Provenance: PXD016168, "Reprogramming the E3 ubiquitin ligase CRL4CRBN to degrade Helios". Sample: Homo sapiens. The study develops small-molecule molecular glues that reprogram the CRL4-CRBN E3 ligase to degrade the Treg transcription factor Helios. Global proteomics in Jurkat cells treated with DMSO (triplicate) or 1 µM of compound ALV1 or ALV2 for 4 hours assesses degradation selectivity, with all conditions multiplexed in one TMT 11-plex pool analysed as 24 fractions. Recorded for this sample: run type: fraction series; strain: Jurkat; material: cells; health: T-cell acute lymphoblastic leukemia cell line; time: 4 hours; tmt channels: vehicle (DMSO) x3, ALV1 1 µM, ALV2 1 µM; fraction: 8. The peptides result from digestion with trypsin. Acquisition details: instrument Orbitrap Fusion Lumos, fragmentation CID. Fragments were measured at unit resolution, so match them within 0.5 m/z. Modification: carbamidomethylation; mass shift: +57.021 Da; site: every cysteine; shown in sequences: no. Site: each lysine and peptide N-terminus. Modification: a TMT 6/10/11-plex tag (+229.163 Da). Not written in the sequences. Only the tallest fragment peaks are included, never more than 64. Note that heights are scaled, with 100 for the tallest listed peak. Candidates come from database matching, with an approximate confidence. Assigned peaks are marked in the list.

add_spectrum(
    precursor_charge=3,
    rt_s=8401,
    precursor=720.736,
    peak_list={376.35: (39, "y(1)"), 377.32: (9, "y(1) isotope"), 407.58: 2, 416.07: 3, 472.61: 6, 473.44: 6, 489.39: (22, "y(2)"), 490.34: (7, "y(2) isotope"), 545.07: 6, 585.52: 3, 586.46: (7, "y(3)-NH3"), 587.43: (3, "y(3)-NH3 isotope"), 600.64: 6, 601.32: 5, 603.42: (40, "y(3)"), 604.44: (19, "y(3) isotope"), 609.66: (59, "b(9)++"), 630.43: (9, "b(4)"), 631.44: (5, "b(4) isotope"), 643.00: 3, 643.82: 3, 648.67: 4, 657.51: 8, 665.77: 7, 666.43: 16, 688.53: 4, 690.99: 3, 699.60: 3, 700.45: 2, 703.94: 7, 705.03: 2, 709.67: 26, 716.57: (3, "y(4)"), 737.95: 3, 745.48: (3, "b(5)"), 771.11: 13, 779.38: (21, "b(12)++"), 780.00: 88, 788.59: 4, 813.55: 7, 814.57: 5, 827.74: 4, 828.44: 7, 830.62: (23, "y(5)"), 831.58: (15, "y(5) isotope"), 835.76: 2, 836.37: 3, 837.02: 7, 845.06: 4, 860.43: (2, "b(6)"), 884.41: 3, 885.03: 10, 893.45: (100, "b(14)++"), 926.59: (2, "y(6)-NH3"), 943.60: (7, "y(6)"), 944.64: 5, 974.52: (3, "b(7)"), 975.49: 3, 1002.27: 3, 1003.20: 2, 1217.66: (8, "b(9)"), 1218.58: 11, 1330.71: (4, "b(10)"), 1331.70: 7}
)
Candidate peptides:
  SSLIDDNNEINLNIK | near certain
Bonds covered: 10 of 14
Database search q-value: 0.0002
Species: Homo sapiens